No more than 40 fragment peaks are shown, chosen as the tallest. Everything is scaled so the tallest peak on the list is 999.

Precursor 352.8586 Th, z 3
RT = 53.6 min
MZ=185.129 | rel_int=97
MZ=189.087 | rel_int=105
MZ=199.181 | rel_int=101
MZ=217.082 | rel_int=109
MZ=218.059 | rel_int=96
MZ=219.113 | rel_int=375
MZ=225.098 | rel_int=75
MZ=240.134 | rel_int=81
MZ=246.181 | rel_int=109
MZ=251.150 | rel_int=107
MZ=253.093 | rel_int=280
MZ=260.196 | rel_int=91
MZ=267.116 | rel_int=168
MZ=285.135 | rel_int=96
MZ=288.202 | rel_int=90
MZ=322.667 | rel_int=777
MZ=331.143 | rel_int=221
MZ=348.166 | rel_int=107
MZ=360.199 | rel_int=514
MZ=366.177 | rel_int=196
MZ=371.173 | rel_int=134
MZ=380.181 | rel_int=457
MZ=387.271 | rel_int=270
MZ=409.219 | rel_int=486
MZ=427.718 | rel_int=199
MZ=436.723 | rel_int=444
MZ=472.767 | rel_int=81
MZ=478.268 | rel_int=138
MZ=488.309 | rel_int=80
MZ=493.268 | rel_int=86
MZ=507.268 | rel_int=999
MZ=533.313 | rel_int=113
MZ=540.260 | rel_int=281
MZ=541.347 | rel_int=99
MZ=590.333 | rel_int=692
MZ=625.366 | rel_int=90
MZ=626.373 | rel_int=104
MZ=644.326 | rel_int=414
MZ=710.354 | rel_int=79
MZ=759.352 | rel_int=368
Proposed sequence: AIIDHFGQR
Conf.: near certain
Other possibilities: none
Modifications: none
Molecular formula: C47H73N15O13
Error: +2.6 ppm
Explained intensity: 55%
Precursor neutral mass: 1055.554 Da
Order not fixed by the main ion series: G7-R9
Peak assignments:
MZ=185.129 | rel_int=97 | id=b(2)+
MZ=189.087 | rel_int=105 | id=?
MZ=199.181 | rel_int=101 | id=?
MZ=217.082 | rel_int=109 | id=?
MZ=218.059 | rel_int=96 | id=?
MZ=219.113 | rel_int=375 | id=?
MZ=225.098 | rel_int=75 | id=DH-CO internal
MZ=240.134 | rel_int=81 | id=?
MZ=246.181 | rel_int=109 | id=?
MZ=251.150 | rel_int=107 | id=?
MZ=253.093 | rel_int=280 | id=DH internal
MZ=260.196 | rel_int=91 | id=?
MZ=267.116 | rel_int=168 | id=?
MZ=285.135 | rel_int=96 | id=HF internal
MZ=288.202 | rel_int=90 | id=?
MZ=322.667 | rel_int=777 | id=y(5)++
MZ=331.143 | rel_int=221 | id=?
MZ=348.166 | rel_int=107 | id=?
MZ=360.199 | rel_int=514 | id=y(3)+
MZ=366.177 | rel_int=196 | id=IDH internal
MZ=371.173 | rel_int=134 | id=y(6)-H2O++
MZ=380.181 | rel_int=457 | id=y(6)++
MZ=387.271 | rel_int=270 | id=?
MZ=409.219 | rel_int=486 | id=?
MZ=427.718 | rel_int=199 | id=y(7)-H2O++
MZ=436.723 | rel_int=444 | id=y(7)++
MZ=472.767 | rel_int=81 | id=?
MZ=478.268 | rel_int=138 | id=?
MZ=488.309 | rel_int=80 | id=?
MZ=493.268 | rel_int=86 | id=y(8)++
MZ=507.268 | rel_int=999 | id=y(4)+
MZ=533.313 | rel_int=113 | id=?
MZ=540.260 | rel_int=281 | id=?
MZ=541.347 | rel_int=99 | id=?
MZ=590.333 | rel_int=692 | id=?
MZ=625.366 | rel_int=90 | id=?
MZ=626.373 | rel_int=104 | id=?
MZ=644.326 | rel_int=414 | id=y(5)+
MZ=710.354 | rel_int=79 | id=?
MZ=759.352 | rel_int=368 | id=y(6)+

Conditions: Sample organism: Homo sapiens. Recorded for this sample: run type: fraction series; material: cell lysate tryptic digest; method: 2D SCX-RP UHPLC-MS/MS, long gradients; fraction: SCX 50 mM salt step. Protease for the digest: trypsin. The peptide ions were fragmented by HCD.